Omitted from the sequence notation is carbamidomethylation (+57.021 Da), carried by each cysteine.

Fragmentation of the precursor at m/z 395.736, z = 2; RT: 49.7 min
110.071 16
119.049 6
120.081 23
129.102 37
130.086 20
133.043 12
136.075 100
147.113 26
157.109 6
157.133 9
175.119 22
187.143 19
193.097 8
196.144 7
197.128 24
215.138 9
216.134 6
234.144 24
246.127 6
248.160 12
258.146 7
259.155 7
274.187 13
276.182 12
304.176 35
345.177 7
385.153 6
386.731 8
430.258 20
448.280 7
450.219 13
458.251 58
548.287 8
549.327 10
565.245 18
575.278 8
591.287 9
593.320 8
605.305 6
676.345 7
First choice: QLTSLTK
Assignment confidence: about even, 60%
Could also be: KDVTLSK, less likely, 35%
Observed mass: 789.457 Da
Annotation for the leading candidate:
y1-H2O	129.102
y1-NH3	130.086
y1	147.113
y2	248.160
prec-H2O++	386.731
y4-H2O	430.258
y4	448.280
y5	549.327

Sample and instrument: Sample source (organism): Mus musculus. Proteins were proteolysed with trypsin. Spectra were acquired by HCD fragmentation; the instrument was Orbitrap Exploris 480.